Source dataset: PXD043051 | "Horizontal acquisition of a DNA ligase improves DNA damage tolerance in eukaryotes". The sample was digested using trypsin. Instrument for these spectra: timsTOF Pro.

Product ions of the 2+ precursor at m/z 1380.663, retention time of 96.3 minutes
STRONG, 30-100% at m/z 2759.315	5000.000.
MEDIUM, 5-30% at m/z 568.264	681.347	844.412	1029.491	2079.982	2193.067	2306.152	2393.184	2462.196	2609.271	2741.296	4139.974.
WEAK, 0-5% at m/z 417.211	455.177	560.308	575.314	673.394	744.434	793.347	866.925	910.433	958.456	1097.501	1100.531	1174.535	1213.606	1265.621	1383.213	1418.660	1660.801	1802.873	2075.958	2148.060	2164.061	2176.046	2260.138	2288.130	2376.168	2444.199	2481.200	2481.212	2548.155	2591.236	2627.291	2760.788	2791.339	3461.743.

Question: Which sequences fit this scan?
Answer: VIEAFLAC[Carbamidomethyl]DRNEELAANYLLSSFD, 0.99

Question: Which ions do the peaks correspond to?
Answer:
y4: 455.177
y5: 568.264
y6: 681.347
y7: 844.412
y8: 958.456
y9: 1029.491
y10: 1100.531
y11: 1213.606
y20^2+: 1174.535
y22: 2548.155
b5: 560.308
b6: 673.394
b7: 744.434
b12: 1418.660
b14: 1660.801
b16: 1802.873
b18: 2079.982
b19: 2193.067
b20: 2306.152
b21: 2393.184
b23: 2627.291
b19-17: 2176.046
b20-18: 2288.130
b21-17: 2376.168
b22-18: 2462.196
b23-18: 2609.271

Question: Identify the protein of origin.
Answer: UV excision repair protein RAD23 (EDS130_LOCUS26414, A0A814XUU5, Adineta ricciae), residues 367 to 390; number of other genes with the same peptide: 9.

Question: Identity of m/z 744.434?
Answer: The signal at m/z 744.434 corresponds to b7, namely the first 7 residues (VIEAFLA), charge 1+.

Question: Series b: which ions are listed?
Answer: b5, b6, b7, b12, b14, b16, b18, b19, b20, b21 and b23.